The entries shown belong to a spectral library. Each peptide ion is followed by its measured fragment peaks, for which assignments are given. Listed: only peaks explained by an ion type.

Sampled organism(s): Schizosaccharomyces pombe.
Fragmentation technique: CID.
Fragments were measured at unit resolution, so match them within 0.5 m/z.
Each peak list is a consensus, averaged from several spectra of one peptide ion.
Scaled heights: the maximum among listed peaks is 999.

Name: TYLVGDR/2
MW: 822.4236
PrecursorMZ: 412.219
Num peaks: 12
237.10 408 a2
265.10 334 b2
290.10 13 y2
347.20 237 y3
378.20 147 b3
403.00 107 precursor-H2O++
446.20 330 y4
447.20 13 y4 13C
449.40 31 a4
477.20 105 b4
559.30 999 y5
560.40 57 y5 13C
Chance of being right: 98%

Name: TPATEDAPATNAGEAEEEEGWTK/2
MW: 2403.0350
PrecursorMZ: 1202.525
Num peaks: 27
615.30 120 b6
668.20 166 b7-H2O
669.10 51 b7-H2O 13C
686.20 87 b7
749.30 50 y6
854.40 51 b9
860.30 68 y7-H2O
878.50 77 y7
1007.50 67 y8
1068.20 81 y20++
1078.50 166 y9
1079.40 80 y9 13C
1140.40 78 b12
1264.50 225 y11
1265.30 110 y11 13C
1326.50 48 b14
1335.50 142 y12
1336.30 73 y12 13C
1449.50 157 y13
1450.40 98 y13 13C
1550.40 139 y14
1621.70 46 y15
1718.70 999 y16
1719.70 635 y16 13C
1904.70 84 y18
1905.70 61 y18 13C
1913.70 52 b19
Chance of being right: 99%

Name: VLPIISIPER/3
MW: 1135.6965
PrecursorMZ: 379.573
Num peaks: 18
185.20 32 a2
201.10 293 y3++
213.10 66 b2
257.70 26 y4++
301.20 41 y5++
359.60 607 b7-H2O++
368.70 362 b7++
401.30 999 y3
402.30 41 y3 13C
423.30 36 b4
462.90 350 y8++
514.40 25 y4
536.40 52 b5
601.40 53 y5
605.40 151 b6-H2O
623.40 120 b6
718.50 59 b7-H2O
736.50 59 b7
Chance of being right: 99%

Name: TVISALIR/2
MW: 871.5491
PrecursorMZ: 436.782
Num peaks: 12
173.10 164 a2
175.20 11 y1
201.10 195 b2
288.30 29 y2
314.20 36 b3
336.80 34 y6++
401.30 84 y3 or b4
427.60 256 precursor-H2O++
559.40 177 y5
585.40 25 b6
672.50 999 y6
673.50 30 y6 13C
Chance of being right: 99%